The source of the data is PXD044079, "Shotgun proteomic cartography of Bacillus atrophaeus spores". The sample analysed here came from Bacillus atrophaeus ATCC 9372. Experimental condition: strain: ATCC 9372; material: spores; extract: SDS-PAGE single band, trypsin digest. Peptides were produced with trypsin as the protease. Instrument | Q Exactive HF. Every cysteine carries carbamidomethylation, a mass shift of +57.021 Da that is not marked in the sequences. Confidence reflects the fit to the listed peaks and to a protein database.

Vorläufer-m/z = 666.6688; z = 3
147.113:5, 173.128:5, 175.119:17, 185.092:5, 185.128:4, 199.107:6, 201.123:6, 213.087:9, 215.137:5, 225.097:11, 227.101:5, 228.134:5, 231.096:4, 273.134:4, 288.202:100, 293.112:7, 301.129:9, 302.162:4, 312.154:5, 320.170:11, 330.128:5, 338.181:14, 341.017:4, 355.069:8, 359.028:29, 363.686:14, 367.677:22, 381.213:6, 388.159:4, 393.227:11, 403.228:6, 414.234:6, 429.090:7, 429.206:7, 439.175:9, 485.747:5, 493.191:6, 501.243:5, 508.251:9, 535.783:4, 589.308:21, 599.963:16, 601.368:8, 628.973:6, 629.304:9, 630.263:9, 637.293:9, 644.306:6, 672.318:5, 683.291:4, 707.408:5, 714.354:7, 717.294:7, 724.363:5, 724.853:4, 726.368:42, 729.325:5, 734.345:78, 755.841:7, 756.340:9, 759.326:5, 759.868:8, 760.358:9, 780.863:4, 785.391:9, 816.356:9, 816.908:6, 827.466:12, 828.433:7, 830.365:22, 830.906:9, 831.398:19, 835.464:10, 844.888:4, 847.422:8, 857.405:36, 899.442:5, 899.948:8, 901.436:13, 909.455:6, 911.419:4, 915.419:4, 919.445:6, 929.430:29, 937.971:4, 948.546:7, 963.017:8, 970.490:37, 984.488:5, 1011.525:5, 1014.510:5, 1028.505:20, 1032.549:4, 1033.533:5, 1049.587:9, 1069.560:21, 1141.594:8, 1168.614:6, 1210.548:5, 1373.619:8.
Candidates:
1. ISHYEEAVVLMHWDLR | secure, 99%
Mods: none
Calculated monoisotopic mass: 1996.9829 Da
Explained intensity: 51%
Backbone bonds with an ion: 14 of 15
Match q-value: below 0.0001
Protein's organism: Bacillus atrophaeus
Neutral mass: 1996.985 Da
Interpreted peaks: 175.119 y(1)+, 288.202 y(2)+, 403.228 y(3)+, 589.308 y(4)+, 726.368 y(5)+, 363.686 y(5)++, 857.405 y(6)+, 429.206 y(6)++, 970.490 y(7)+, 485.747 y(7)++, 1069.560 y(8)+, 1168.614 y(9)+, 830.906 y(13)++, 899.442 y(14)++, 599.963 y(14)+++, 628.973 y(15)+++, 201.123 b(2)+, 338.181 b(3)+, 501.243 b(4)+, 759.326 b(6)+, 830.365 b(7)+, 929.430 b(8)+, 1028.505 b(9)+, 1141.594 b(10)+, 320.170 b(3)-H2O+, 911.419 b(8)-H2O+, 173.128 a(2)+, 901.436 a(8)+, 225.097 SH internal, 273.134 HY-CO internal, 293.112 YE internal, 301.129 HY internal, 330.128 EEA internal, 388.159 SHY internal, 493.191 YEEA internal, 629.304 y(15)+++ 13C, 899.948 y(14)++ 13C